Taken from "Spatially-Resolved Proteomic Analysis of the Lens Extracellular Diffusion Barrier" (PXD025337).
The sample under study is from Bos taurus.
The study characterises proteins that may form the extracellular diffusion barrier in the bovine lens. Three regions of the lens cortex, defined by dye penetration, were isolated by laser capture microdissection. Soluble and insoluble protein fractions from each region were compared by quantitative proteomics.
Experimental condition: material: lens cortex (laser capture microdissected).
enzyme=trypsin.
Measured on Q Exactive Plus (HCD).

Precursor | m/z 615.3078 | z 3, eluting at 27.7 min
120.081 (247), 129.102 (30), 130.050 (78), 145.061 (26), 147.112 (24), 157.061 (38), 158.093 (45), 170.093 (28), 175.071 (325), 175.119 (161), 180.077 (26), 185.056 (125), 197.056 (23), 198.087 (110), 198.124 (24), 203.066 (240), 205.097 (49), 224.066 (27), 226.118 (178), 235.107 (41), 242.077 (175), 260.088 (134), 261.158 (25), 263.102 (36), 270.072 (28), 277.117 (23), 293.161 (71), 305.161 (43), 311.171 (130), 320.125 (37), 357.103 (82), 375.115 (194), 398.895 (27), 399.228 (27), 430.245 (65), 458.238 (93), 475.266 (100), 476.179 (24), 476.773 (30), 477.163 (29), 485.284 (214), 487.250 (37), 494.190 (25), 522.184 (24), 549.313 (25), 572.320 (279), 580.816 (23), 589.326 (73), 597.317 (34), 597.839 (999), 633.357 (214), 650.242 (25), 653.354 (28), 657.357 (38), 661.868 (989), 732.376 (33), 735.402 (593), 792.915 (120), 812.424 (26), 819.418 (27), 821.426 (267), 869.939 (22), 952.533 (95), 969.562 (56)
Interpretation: DSGDFGAPQPQVQSVRR (confidence 99%)
Chemical formula: C77H122N26O27 | Calculated monoisotopic mass: 1842.8973 Da | Protein: Beta-crystallin B2 (CRYBB2, P02522) | Protein positions: 173-189 | Observed mass: 1842.902 Da | Order taken from the database: D1-S2, P10-R16
Peak annotations:
120.081 247 imm(F)
129.102 30 unassigned
130.050 78 unassigned
145.061 26 int(SG)
147.112 24 unassigned
157.061 38 unassigned
158.093 45 y1-NH3
170.093 28 unassigned
175.071 325 a2
175.119 161 y1
180.077 26 unassigned
185.056 125 b2-H2O
197.056 23 unassigned
198.087 110 unassigned
198.124 24 int(PQ-CO)
203.066 240 b2
205.097 49 int(FG)
224.066 27 unassigned
226.118 178 int(PQ)
235.107 41 int(DF-CO)
242.077 175 b3-H2O
260.088 134 b3
261.158 25 unassigned
263.102 36 int(DF)
270.072 28 unassigned
277.117 23 unassigned
293.161 71 unassigned
305.161 43 unassigned
311.171 130 unassigned
320.125 37 int(GDF)
357.103 82 b4-H2O
375.115 194 b4
398.895 27 unassigned
399.228 27 unassigned
430.245 65 unassigned
458.238 93 unassigned
475.266 100 unassigned
476.179 24 unassigned
476.773 30 y8-NH3(2+)
477.163 29 unassigned
485.284 214 y8(2+)
487.250 37 unassigned
494.190 25 a5
522.184 24 b5
549.313 25 y9(2+)
572.320 279 unassigned
580.816 23 unassigned
589.326 73 y10-NH3(2+)
597.317 34 unassigned
597.839 999 y10(2+)
633.357 214 y11(2+)
650.242 25 b7
653.354 28 y12-NH3(2+)
657.357 38 unassigned
661.868 989 y12(2+)
732.376 33 unassigned
735.402 593 y13(2+)
792.915 120 y14(2+)
812.424 26 y15-H2O(2+)
819.418 27 unassigned
821.426 267 y15(2+)
869.939 22 unassigned
952.533 95 y8-NH3
969.562 56 y8